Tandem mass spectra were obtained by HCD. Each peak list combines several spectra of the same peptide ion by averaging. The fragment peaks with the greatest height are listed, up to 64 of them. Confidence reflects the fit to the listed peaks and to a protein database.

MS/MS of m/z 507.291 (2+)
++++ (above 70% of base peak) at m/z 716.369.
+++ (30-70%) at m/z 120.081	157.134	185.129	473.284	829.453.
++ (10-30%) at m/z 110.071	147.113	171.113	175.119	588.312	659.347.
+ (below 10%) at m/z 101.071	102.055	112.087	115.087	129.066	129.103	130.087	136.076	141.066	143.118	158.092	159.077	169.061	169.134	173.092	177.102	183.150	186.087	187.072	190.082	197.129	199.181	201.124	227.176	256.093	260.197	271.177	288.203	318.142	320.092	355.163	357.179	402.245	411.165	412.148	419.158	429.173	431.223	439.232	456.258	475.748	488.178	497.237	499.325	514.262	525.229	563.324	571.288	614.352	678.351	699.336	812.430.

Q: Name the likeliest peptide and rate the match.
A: ALIGADGQIR
Certainty: near certain
Alternative assignments: none

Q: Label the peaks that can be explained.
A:
| m/z | ion |
|---|---|
| 175.12 | y(1) |
| 288.20 | y(2) |
| 473.28 | y(4) |
| 588.31 | y(5) |
| 659.35 | y(6) |
| 716.37 | y(7) |
| 829.45 | y(8) |
| 185.13 | b(2) |
| 158.09 | y(1)-17 |
| 271.18 | y(2)-17 |
| 456.26 | y(4)-17 |
| 571.29 | y(5)-17 |
| 699.34 | y(7)-17 |
| 812.43 | y(8)-17 |
| 157.13 | a(2) |
| 129.07 | internal GA |
| 143.12 | internal IG-28 |
| 159.08 | internal AD-28 |
| 171.11 | internal IG |
| 186.09 | internal GQ |
| 187.07 | internal AD |
| 199.18 | internal LI-28 |
| 227.18 | internal LI |
| 357.18 | internal IGAD |
| 101.07 | imm Q |
| 112.09 | imm R-17 |

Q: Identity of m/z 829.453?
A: mz=829.453; ion=y(8); description=the last 8 residues (IGADGQIR), charge 1+

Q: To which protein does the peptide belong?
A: N-acetylmannosamine kinase (nanK, P45425), residues 16 to 25.